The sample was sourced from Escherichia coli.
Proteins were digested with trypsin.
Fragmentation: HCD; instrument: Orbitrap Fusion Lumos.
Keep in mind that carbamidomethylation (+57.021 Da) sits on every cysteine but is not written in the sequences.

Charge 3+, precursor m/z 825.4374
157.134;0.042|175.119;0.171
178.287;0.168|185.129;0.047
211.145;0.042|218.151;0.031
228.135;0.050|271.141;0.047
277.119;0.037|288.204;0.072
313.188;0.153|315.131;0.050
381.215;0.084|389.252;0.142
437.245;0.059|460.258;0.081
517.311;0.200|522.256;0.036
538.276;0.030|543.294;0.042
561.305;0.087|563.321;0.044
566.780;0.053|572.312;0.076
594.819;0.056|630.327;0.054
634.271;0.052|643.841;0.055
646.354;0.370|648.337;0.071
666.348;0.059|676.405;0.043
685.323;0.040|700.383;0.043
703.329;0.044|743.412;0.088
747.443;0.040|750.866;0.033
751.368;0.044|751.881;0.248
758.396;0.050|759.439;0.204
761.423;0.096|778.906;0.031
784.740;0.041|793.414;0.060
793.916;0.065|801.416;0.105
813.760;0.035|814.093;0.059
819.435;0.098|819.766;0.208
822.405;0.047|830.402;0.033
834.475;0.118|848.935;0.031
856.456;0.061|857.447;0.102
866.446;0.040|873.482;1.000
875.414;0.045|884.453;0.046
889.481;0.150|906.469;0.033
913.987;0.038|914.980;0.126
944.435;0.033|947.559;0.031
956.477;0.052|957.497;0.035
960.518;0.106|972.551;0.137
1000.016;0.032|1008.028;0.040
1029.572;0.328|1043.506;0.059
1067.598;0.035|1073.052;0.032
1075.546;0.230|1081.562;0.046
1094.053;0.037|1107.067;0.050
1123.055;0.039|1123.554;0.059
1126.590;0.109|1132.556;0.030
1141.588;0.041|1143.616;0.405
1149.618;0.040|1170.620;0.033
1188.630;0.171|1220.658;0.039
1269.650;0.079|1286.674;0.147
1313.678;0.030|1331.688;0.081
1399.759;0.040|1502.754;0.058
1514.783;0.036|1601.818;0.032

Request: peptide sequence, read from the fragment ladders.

For the precursor at m/z 825.4374 in charge state 3+, the neutral mass is 2473.290 Da.

y-ion series, C-terminus onward, starting at 19.018 (water plus a proton):
y1 175.119: +156.101 = R
y2 288.204: +113.085 = L/I
y3 389.252: +101.048 = T
y4 517.311: +128.059 = Q
y5 646.354: +129.043 = E
y6 759.439: +113.085 = L/I
y7 873.482: +114.043 = N
y8 972.551: +99.069 = V
y9 1029.572: +57.021 = G
y10 1143.616: +114.044 = N
y11 1286.674: +143.058 = E(+14.02)
y12 1399.759: +113.085 = L/I
y13 1514.783: +115.024 = D
Interval from the last y ion to the full peptide (MH+): 959.51 = a gap that this step does not resolve

The b series is read from the N-terminus and starts from a proton (1.007):
b2 185.129: +184.122 = a gap, perhaps A + L/I
b3 313.188: +128.059 = Q
b4 460.258: +147.070 = F
b5 561.305: +101.047 = T
b6 648.337: +87.032 = S
b7 761.423: +113.086 = L/I
b8 889.481: +128.058 = Q
b9 960.518: +71.037 = A
b10 1075.546: +115.028 = D
b11 1188.630: +113.084 = L/I
b12 1331.688: +143.058 = E(+14.02)
b14 1502.754: +171.066 = a gap, perhaps G + N
b15 1601.818: +99.064 = V

These steps get as far as [184.122]QFTSLQADLE(me)NGVNLEQTLR, leaving the gaps open. L stands for leucine or isoleucine, which have the same mass.

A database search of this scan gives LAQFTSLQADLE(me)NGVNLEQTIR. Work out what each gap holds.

- LA: calculated 184.121, observed 184.122
Whole peptide: calculated 2473.281 Da, measured 2473.290.

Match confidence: 0.90
Fragment ions: 157.134: a2 | 175.119: y1 | 185.129: b2 | 228.135: internal NL | 271.141: internal NGV | 288.204: y2 | 313.188: b3 | 315.131: internal QAD | 389.252: y3 | 437.245: y7 2+ | 460.258: b4 | 517.311: y4 | 543.294: b5-H2O | 561.305: b5 | 572.312: y10 2+ | 630.327: b6-H2O | 643.841: y11 2+ | 646.354: y5 | 648.337: b6 | 700.383: y12 2+ | 743.412: b7-H2O | 759.439: y6 | 761.423: b7 | 793.414: y14 2+ | 793.916: y14 2+ M+1 | 819.435: p-H2O 3+ | 819.766: p-NH3 3+ | 848.935: y15-NH3 2+ | 856.456: y7-NH3 | 857.447: y15 2+ | 873.482: y7 | 889.481: b8 | 913.987: y16 2+ | 957.497: y17 2+ | 960.518: b9 | 972.551: y8 | 1008.028: y18 2+ | 1029.572: y9 | 1073.052: y19-NH3 2+ | 1075.546: b10 | 1081.562: y19 2+ | 1126.590: y10-NH3 | 1143.616: y10 | 1170.620: b11-H2O | 1188.630: b11 | 1269.650: y11-NH3 | 1286.674: y11 | 1313.678: b12-H2O | 1331.688: b12 | 1399.759: y12 | 1502.754: b14 | 1514.783: y13 | 1601.818: b15